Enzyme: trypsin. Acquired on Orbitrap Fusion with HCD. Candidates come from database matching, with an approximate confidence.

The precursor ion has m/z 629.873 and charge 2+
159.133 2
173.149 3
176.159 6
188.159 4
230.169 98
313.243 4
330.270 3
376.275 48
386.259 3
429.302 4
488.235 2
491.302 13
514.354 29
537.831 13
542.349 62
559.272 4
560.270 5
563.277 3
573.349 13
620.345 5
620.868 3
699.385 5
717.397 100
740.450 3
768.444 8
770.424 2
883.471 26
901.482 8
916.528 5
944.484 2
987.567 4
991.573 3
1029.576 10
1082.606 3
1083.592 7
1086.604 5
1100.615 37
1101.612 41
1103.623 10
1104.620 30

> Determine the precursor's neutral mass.
1257.731 Da, which is the difference m/z − 1.00728 multiplied by 2.

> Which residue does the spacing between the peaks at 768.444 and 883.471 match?
The gap amounts to 115.027; the matching residue is aspartate (D) at residue mass 115.027.

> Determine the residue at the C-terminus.
It is lysine (K).

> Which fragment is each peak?
376.275 y1
491.302 y2
620.345 y3
717.397 y4
537.831 y5²⁺
573.349 y6²⁺
542.349 b3
768.444 b5
883.471 b6
699.385 y4-H2O
514.354 a3
740.450 a5
620.868 prec-H2O²⁺
429.302 internal AK(+229.16)
230.169 tag ion

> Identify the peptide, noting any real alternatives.
1) (+42.01)-AAK(+229.16)PEDK(+229.16) (0.99)

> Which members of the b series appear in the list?
b3, b5 and b6.